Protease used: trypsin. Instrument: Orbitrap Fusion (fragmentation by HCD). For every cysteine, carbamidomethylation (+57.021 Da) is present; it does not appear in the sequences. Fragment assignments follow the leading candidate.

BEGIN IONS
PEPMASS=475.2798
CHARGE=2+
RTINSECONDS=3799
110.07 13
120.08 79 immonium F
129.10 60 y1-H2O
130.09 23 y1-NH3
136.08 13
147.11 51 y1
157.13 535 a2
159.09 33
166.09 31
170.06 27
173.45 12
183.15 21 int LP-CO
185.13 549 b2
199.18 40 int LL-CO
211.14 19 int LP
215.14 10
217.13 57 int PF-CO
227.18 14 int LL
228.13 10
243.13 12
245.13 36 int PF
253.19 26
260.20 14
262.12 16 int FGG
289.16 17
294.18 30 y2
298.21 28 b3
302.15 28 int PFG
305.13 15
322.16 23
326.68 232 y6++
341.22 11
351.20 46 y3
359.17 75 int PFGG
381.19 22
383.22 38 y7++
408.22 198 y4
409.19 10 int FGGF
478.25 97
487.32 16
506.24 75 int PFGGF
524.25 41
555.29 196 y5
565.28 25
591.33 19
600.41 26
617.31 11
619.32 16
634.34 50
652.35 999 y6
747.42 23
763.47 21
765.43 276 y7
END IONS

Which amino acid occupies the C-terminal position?
Lysine, written K.

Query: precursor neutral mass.
948.545 Da, which is the difference m/z − 1.00728 multiplied by 2.

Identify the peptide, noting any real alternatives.
ALLPFGGFK
Chance of being right: 99%